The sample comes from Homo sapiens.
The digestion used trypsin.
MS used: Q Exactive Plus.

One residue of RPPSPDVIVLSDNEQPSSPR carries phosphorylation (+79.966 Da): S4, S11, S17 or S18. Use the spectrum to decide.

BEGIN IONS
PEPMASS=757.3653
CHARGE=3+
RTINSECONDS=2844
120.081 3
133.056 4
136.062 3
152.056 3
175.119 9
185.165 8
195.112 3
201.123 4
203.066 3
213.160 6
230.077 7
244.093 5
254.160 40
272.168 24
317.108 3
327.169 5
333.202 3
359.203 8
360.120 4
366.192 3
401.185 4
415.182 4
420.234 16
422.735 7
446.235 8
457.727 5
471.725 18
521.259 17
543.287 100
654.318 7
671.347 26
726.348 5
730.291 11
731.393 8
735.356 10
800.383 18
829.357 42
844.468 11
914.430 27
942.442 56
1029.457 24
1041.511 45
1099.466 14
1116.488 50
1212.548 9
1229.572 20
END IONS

The ions b8 at 942.442, b9 at 1041.511 and y10 at 1116.488 fit S4 and not S11. S4 fits y5 at 543.287, b8 at 942.442 and y10 at 1116.488; the alternative, S17, fails to. S4 fits y5 at 543.287, b8 at 942.442 and y10 at 1116.488; the alternative, S18, fails to. The site is S4, and the peptide is written RPPS[Phospho]PDVIVLSDNEQPSSPR.

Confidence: 99%
Identified fragments:
543.287 y5
942.442 b8
1116.488 y10
1041.511 b9
829.357 b7
254.160 b2
914.430 y8
671.347 y6
272.168 y2
1029.457 y9
1229.572 y11
471.725 b8(2+)
800.383 y7
521.259 b9(2+)
420.234 b4-H3PO4
1099.466 y10-NH3
844.468 b8-H3PO4
730.291 b6
1212.548 y11-NH3
175.119 y1
446.235 y4
359.203 y3
185.165 VI-CO internal
654.318 y6-NH3
230.077 DN internal
422.735 b8-H3PO4(2+)
213.160 VI internal
327.169 y6-H2O(2+)
244.093 NE internal
201.123 LS internal
415.182 b7(2+)
366.192 b7-H3PO4(2+)
195.112 PP internal
333.202 b3-H2O
203.066 SD internal
317.108 SDN internal